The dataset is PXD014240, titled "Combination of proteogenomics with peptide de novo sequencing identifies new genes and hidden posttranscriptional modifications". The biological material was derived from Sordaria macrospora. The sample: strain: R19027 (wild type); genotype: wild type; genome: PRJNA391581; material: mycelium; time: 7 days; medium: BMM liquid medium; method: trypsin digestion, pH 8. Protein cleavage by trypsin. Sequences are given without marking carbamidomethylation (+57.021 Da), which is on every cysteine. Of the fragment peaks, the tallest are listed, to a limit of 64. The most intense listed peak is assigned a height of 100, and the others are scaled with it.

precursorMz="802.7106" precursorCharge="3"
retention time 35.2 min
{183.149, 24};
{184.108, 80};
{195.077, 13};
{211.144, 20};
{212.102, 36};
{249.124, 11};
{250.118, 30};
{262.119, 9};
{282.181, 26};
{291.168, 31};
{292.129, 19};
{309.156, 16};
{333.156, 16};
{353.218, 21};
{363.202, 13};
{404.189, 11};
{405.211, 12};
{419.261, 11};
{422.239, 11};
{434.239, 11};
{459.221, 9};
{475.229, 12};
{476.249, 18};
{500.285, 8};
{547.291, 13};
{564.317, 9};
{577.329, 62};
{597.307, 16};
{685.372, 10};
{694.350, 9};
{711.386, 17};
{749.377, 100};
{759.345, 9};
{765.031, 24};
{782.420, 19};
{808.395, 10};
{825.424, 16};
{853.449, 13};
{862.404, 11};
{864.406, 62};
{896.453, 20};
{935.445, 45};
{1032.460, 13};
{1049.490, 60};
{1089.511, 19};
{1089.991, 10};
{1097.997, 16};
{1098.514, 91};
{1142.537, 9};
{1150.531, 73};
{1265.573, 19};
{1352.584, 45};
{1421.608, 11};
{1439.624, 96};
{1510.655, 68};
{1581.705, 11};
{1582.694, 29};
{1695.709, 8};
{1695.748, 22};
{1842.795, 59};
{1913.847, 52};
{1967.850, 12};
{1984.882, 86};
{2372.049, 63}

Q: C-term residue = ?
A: The residue is lysine (K).

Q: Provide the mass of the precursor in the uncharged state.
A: 2405.110 Da, calculated as (m/z − 1.00728) × 3.

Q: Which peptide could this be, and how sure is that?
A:
- NPPLAAFNAASSDTNAN(+0.98)GDGTKGSK [0.99]

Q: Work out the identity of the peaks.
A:
mz,ion
183.149,int PL-CO
184.108,a2
195.077,b2-NH3
211.144,int PL
212.102,b2
262.119,int FN
282.181,int PLA
291.168,y3
292.129,b3-NH3
309.156,b3
333.156,int AFN
353.218,int PLAA
405.211,b4-NH3
419.261,y4
422.239,b4
459.221,y10-H2O(2+)
476.249,b5-NH3
500.285,int PLAAF
547.291,b6-NH3
564.317,b6
577.329,y6
694.350,b7-NH3
711.386,b7
749.377,y8
808.395,b8-NH3
825.424,b8
864.406,y9
896.453,b9
935.445,y10
1032.460,y11-NH3
1049.490,y11
1089.511,y23-NH3(2+)
1150.531,y12
1265.573,y13
1352.584,y14
1421.608,y15-H2O
1439.624,y15
1510.655,y16
1581.705,y17
1695.748,y18
1842.795,y19
1913.847,y20
1967.850,y21-NH3
1984.882,y21

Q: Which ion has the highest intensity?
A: For m/z 749.377, the assignment is y8: the last 8 residues (GDGTKGSK), charge 1+.

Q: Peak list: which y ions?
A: y3, y4, y6, y8, y9, y10, y11, y12, y13, y14, y15, y16, y17, y18, y19, y20 and y21.

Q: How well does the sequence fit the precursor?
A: Calculation gives m/z 802.7104, hence an error of +0.2 ppm.

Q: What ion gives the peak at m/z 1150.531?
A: For m/z 1150.531, the assignment is y12: the last 12 residues (TNANGDGTKGSK), charge 1+.